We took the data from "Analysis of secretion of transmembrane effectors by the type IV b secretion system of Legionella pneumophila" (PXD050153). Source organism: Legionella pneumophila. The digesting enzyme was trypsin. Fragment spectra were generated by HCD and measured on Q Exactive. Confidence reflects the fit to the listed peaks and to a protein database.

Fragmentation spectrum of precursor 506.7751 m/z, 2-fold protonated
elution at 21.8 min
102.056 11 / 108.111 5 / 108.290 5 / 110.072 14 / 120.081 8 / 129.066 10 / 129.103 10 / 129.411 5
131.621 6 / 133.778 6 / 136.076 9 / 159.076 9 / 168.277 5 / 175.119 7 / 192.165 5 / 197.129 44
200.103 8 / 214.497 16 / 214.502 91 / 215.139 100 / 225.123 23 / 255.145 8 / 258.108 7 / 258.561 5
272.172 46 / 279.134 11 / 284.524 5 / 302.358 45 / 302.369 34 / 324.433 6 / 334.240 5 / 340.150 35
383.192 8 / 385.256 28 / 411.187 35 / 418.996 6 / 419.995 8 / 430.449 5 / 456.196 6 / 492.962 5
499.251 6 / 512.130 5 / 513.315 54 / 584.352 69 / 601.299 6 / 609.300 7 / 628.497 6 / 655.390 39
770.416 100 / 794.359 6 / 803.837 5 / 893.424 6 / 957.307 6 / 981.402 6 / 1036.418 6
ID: EIDAAQLPR
Match probability: 0.99
Other possibilities: nothing close
Modified residues: none | Chemical formula: C43H73N13O15 | Error: +0.7 ppm | Intensity explained: 55% | Bond coverage: 7 of 8 | Precursor neutral mass: 1011.536 Da | Stretches of unproven order: E1-I2
Identified fragments: a2 215.14 | y7 770.42 | y5 584.35 | y4 513.32 | y2 272.17 | y6 655.39 | b3-H2O 340.15 | b4-H2O 411.19 | y3 385.26 | b2-H2O 225.12 | a1 102.06 | AQ internal 200.10 | y2-NH3 255.15 | y1 175.12 | DAA internal 258.11